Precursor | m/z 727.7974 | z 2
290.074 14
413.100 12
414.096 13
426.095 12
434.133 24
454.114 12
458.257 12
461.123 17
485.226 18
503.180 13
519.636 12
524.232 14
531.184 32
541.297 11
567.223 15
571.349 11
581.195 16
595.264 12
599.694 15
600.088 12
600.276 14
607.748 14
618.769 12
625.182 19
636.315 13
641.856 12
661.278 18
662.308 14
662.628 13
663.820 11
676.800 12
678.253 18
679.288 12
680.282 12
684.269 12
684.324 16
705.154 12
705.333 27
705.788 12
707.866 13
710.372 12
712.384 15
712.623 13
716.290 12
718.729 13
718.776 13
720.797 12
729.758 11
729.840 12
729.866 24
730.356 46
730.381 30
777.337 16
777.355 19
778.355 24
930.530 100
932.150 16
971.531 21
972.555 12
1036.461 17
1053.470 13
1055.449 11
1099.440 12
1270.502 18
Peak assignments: 777.355 = y7 | 1053.470 = y9 | 1270.502 = y11 | 679.288 = y12 2+ | 531.184 = b5 | 678.253 = b6
Best hit: PSGC(+57.02)EFGQADMQK (confidence 75%)

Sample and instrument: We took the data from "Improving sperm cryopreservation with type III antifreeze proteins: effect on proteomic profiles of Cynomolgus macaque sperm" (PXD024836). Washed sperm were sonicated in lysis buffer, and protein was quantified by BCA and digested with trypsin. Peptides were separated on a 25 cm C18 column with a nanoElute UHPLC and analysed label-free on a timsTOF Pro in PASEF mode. Experimental condition: organism: Macaca fascicularis; material: sperm. The digest was prepared with trypsin. Spectrometer: timsTOF Pro.